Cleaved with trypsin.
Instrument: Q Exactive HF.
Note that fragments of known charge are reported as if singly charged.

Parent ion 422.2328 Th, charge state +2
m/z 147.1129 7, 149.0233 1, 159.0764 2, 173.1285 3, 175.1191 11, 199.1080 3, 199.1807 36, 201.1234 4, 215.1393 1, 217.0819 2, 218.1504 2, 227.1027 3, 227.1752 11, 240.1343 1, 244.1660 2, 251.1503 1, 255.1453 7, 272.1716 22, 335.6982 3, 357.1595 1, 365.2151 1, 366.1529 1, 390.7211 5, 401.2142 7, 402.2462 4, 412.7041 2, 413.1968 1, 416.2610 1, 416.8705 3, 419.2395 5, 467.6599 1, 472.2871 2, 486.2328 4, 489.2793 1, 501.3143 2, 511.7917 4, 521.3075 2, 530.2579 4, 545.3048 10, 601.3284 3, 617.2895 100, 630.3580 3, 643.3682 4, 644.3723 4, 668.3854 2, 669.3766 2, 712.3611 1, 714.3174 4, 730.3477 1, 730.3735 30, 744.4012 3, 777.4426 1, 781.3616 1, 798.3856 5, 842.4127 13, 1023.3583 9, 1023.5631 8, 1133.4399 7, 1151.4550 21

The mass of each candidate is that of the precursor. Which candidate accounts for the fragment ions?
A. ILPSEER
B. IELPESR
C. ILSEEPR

C, ILSEEPR. Series b and y, matched ions: 4 for A, 3 for B and 7 for C.

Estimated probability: 99%
Peak assignments: 175.1191 y1+; 272.1716 y2+; 401.2142 y3+; 530.2579 y4+; 617.2895 y5+; 730.3735 y6+; 227.1752 b2+; 255.1453 y2-NH3+; 712.3611 y6-H2O+; 199.1807 a2+; 173.1285 internal LS-CO; 199.1080 internal EP-CO; 201.1234 internal LS; 217.0819 internal SE; 227.1027 internal EP